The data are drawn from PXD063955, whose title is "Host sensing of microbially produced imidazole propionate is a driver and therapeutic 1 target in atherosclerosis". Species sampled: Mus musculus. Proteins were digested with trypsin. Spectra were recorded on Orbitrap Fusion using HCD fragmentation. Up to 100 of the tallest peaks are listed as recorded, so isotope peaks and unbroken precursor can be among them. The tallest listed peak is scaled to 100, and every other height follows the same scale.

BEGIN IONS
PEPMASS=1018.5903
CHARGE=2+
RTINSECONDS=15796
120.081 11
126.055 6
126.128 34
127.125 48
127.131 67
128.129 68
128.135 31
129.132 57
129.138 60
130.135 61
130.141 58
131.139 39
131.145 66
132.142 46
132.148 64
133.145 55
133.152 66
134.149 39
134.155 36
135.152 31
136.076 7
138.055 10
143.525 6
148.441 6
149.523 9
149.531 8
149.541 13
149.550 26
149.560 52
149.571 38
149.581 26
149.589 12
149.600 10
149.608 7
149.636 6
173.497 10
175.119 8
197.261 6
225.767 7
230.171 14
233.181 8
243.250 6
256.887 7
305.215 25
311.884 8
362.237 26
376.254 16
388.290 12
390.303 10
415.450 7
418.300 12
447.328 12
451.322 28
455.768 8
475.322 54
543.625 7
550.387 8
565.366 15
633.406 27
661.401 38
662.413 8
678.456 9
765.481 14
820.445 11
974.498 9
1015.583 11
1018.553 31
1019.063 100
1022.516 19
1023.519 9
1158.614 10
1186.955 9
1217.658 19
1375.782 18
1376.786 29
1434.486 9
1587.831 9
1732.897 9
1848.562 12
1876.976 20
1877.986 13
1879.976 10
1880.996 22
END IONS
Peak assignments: 451.322 (y1), 565.366 (y2), 678.456 (y3), 765.481 (y4), 1375.782 (y10), 362.237 (b1), 475.322 (b2), 661.401 (b3), 1158.614 (b8), 447.328 (a2), 633.406 (a3), 305.215 (whole tag), 126.128 (tag reporter), 127.125 (tag reporter), 127.131 (tag reporter), 128.129 (tag reporter), 128.135 (tag reporter), 129.132 (tag reporter), 129.138 (tag reporter), 130.135 (tag reporter), 130.141 (tag reporter), 131.139 (tag reporter), 131.145 (tag reporter), 132.142 (tag reporter), 132.148 (tag reporter), 133.145 (tag reporter), 133.152 (tag reporter), 134.149 (tag reporter), 134.155 (tag reporter), 135.152 (tag reporter), 1376.786 (y10 isotope)
Proposed sequence: [TMTpro]-GLWPGVEDLSLNK[TMTpro]
Chance of being right: 0.99
Chemical formula: C81[13C]14H152N18[15N]4O26; Theoretical neutral mass: 2035.1599 Da; Error: +3.0 ppm; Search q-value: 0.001; Stretches of unproven order: P4-D8